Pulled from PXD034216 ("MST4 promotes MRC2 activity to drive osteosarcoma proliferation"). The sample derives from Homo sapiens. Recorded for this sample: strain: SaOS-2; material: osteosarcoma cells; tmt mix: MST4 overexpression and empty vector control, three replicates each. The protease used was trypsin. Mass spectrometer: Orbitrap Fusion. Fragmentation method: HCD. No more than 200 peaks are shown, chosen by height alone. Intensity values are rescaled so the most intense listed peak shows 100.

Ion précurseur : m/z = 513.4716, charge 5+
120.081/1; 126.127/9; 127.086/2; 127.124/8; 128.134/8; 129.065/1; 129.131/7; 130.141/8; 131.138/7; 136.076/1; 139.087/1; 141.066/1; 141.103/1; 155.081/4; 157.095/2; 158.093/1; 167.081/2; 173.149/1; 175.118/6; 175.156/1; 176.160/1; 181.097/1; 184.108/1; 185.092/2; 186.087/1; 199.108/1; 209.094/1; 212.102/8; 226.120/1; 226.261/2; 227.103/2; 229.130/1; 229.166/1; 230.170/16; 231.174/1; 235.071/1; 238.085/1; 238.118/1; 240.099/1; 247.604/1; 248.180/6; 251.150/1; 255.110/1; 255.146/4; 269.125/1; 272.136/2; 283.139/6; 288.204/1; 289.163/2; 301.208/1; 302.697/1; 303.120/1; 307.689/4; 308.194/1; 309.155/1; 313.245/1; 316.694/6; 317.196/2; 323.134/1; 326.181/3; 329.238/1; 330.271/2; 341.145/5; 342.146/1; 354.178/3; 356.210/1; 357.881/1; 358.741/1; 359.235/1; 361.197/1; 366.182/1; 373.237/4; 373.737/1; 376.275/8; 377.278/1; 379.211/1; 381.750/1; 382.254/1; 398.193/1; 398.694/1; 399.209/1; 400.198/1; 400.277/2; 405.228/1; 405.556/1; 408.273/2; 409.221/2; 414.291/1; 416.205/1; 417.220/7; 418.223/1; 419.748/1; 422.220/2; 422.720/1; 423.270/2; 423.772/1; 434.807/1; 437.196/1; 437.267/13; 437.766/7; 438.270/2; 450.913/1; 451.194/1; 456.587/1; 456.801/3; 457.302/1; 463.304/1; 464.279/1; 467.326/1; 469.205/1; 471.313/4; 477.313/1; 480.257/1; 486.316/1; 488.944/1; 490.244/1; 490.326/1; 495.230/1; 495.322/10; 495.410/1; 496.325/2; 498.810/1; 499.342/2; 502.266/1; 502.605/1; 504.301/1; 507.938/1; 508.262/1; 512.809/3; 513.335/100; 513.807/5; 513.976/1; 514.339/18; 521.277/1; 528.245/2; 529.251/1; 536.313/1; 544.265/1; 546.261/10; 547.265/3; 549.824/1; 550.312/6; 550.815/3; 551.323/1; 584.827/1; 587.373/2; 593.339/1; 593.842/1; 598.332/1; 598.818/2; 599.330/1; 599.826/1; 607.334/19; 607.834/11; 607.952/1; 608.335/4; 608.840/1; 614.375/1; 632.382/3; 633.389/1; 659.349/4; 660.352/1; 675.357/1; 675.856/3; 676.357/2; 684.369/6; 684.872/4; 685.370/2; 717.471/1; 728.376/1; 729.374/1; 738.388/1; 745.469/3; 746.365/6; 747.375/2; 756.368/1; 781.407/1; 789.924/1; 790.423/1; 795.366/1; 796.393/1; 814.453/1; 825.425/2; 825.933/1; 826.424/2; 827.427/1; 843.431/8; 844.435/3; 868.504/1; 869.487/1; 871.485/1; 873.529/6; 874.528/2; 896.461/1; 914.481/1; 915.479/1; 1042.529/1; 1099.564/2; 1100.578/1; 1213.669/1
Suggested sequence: K(tmt)HHLQPENPGPGGAAPSLEQNR, more likely than not, 80%; or (tmt)-KHHLQPENPGPGGAAPSLEQNR, less likely, 15%
From protein: Ribosomal RNA processing protein 1 homolog B (RRP1B, Q14684)
Position in protein: 406-427
Observed mass: 2562.322 Da
Assignments (first sequence): tag reporter = 126.13; PG-CO internal = 127.09; tag reporter = 127.12; tag reporter = 128.13; GA internal = 129.07; tag reporter = 129.13; tag reporter = 130.14; tag reporter = 131.14; PG internal = 155.08; PS-CO internal = 157.10; y1-NH3 = 158.09; PS-H2O internal = 167.08; y1 = 175.12; NP-CO internal = 184.11; PS internal = 185.09; GGA internal = 186.09; PE-CO internal = 199.11; NP internal = 212.10; QP internal = 226.12; PE internal = 227.10; intact tag = 230.17; intact tag isotope = 231.17; HL internal = 251.15; NPG internal = 269.13; y2-NH3 = 272.14; PGGA internal = 283.14; y2 = 289.16; b3-H2O++ = 307.69; b3-H2O++ isotope = 308.19; PGPG internal = 309.16; b3++ = 316.69; b3++ isotope = 317.20; PEN-H2O internal = 323.13; a1 = 330.27; PEN internal = 341.15; PEN internal isotope = 342.15; PGGAA internal = 354.18; b4++ = 373.24; b4++ isotope = 373.74; HLQ internal = 379.21; y3-H2O = 399.21; y3-NH3 = 400.20; b8+++ = 405.23; y3 = 417.22; y3 isotope = 418.22; y7++ = 422.22; y7++ isotope = 422.72; b5++ = 437.27; b5++ isotope = 437.77; b5++ 2nd isotope = 438.27; b10+++ = 456.59; a2 = 467.33; QPEN internal = 469.21; b2-H2O = 477.31; b11+++ = 488.94; b2 = 495.32; b2 isotope = 496.33; b12+++ = 507.94; y4-H2O = 528.25; y4-H2O isotope = 529.25; y4 = 546.26; y4 isotope = 547.27; b7++ = 550.31; b7++ isotope = 550.82; b8-H2O++ = 598.33; b8-NH3++ = 598.82; b8++ = 607.33; b8++ isotope = 607.83; b8++ 2nd isotope = 608.34; b8++ 3rd isotope = 608.84; b3-H2O = 614.38; b3 = 632.38; b3 isotope = 633.39; y5 = 659.35; y5 isotope = 660.35; b10-H2O++ = 675.36; b10-NH3++ = 675.86; b10-NH3++ isotope = 676.36; b10++ = 684.37; b10++ isotope = 684.87; b10++ 2nd isotope = 685.37; a4 = 717.47; y6-H2O = 728.38; y6-H2O isotope = 729.37; b4 = 745.47; y6 = 746.37; y6 isotope = 747.38; b13-NH3++ = 781.41; b13++ = 789.92; b13++ isotope = 790.42; b14++ = 825.43; b14++ isotope = 825.93; y7 = 843.43; y7 isotope = 844.44; b5 = 873.53; b5 isotope = 874.53; y8-H2O = 896.46; y8 = 914.48; y8 isotope = 915.48; y10 = 1042.53; y11 = 1099.56; b8 = 1213.67